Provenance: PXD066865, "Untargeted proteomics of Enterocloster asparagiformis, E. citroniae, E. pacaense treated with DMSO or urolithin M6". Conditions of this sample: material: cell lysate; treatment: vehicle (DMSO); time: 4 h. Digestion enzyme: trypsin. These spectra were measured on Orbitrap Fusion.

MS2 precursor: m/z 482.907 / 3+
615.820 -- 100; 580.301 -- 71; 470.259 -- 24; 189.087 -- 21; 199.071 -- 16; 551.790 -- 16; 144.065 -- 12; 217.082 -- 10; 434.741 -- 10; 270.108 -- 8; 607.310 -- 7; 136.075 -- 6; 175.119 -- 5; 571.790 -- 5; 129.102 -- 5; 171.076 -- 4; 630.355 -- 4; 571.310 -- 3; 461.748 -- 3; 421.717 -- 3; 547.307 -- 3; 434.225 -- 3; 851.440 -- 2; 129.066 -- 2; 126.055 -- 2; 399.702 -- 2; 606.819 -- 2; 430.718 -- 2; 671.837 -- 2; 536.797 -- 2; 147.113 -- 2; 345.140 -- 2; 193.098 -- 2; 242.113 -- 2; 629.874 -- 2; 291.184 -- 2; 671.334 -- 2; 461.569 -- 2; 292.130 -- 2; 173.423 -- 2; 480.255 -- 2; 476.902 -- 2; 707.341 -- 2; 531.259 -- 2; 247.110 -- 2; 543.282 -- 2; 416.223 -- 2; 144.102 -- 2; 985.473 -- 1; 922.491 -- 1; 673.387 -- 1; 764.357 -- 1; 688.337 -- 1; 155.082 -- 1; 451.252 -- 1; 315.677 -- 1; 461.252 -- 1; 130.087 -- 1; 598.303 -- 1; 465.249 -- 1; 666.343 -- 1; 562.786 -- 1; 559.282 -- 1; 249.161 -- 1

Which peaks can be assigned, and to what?
175.119: y1 +R, 291.184: y4^2+ +LHR, 434.741: y7^2+ +GTE, 470.259: y8^2+ +A, 551.790: y9^2+ +Y, 580.301: y10^2+ +G, 615.820: y11^2+ +A, 666.343: y12^2+ +T, 217.082: b2 +DT, 345.140: b4 +AG, 451.252: y3-NH3, 851.440: y7-NH3, 922.491: y8-NH3, 461.252: y8-H2O^2+, 461.748: y8-NH3^2+, 543.282: y9-NH3^2+, 571.790: y10-NH3^2+, 606.819: y11-H2O^2+, 607.310: y11-NH3^2+, 199.071: b2-H2O, 270.108: b3-H2O, 189.087: a2, 476.902: p-H2O^3+, 129.066: internal AG, 292.130: internal AGY, 136.075: immonium Y

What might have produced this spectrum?
DTAGYAGTELHRR (confidence 99%)